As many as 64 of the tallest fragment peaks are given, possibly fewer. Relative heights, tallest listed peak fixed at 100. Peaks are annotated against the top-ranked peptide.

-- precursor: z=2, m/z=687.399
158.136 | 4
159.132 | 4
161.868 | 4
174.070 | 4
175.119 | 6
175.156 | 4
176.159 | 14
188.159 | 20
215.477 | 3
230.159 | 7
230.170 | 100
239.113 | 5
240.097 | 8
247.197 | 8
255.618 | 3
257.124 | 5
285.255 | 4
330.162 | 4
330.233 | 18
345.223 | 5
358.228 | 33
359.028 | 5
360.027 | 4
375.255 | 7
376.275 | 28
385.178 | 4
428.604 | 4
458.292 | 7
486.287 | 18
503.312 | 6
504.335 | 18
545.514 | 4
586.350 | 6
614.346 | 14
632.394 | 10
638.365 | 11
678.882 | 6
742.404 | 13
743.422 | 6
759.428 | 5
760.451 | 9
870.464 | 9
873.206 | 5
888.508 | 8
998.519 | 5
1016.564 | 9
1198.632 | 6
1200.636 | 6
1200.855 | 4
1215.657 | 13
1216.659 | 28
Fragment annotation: y1 +K(tmt) 376.275; y2 +Q 504.335; y3 +Q 632.394; y4 +Q 760.451; y5 +Q 888.508; y6 +Q 1016.564; b1 +(tmt)-Q 358.228; b2 +Q 486.287; b3 +Q 614.346; b4 +Q 742.404; b5 +Q 870.464; b6 +Q 998.519; y4-NH3 743.422; a1 330.233; a2 458.292; a3 586.350; precursor-NH3 2+ 678.882; internal-QQ 257.124; tag ion 230.170
Peptide candidates:
#1 (tmt)-QQQQQQK(tmt), firm
Modified residues: a TMT 6/10/11-plex tag on the N-terminus and a TMT 6/10/11-plex tag on K7; Elemental formula: C52[13C]8H102N16[15N]2O18; Calculated mass: 1372.7829 Da; Explained intensity: 60%; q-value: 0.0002; Neutral mass: 1372.783 Da; Residues the ladder does not order: none

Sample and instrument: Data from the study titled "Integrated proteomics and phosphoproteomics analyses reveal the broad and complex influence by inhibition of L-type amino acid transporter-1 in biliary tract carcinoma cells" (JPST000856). This sample is of Homo sapiens origin. Conditions of this sample: strain: KKU-213; material: biliary tract cancer cells; extract: whole proteome. The digesting enzyme was trypsin. Measurements were performed with Q Exactive as the instrument.